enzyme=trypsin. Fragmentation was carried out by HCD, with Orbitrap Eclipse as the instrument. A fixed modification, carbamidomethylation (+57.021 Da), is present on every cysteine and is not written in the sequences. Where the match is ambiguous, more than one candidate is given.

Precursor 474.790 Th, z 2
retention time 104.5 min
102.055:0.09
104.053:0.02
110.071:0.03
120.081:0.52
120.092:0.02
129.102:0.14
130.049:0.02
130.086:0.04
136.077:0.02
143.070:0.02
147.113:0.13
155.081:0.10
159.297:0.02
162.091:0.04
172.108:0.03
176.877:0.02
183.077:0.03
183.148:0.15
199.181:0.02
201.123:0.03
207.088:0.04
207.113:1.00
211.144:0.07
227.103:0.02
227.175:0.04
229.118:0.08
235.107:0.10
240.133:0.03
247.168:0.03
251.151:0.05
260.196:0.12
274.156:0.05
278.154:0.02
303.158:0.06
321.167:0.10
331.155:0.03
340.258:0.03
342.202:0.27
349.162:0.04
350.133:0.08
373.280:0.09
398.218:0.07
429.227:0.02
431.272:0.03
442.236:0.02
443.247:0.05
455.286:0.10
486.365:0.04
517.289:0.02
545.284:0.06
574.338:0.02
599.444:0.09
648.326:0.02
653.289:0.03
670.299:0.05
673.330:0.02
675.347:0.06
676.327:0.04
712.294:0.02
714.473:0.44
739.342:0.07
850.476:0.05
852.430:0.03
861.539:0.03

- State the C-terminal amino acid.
  Lysine (K)

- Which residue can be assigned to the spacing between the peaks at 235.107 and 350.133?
  Between the peaks lies a gap of 115.026, matching aspartate (D), for which the residue mass is 115.027.

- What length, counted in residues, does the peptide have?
  8 amino acid residues.

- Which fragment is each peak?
  147.113: y1 +K | 260.196: y2 +L | 373.280: y3 +I | 486.365: y4 +L | 599.444: y5 +L | 714.473: y6 +D | 861.539: y7 +F | 431.272: y7++ | 235.107: b2 +SF | 350.133: b3 +D | 129.102: y1-H2O | 130.086: y1-NH3 | 207.113: a2 | 199.181: int LL-CO | 201.123: int DL-CO | 227.175: int LL | 229.118: int DL | 340.258: int LLI | 342.202: int DLL | 455.286: int DLLI | 120.081: imm. F

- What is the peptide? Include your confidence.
  SFDLLILK - confident, 99%

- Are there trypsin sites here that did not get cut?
  None were missed.

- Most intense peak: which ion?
  m/z 207.113: a2, the first 2 residues (SF), charge 1+, minus CO.

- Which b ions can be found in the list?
  b2 and b3.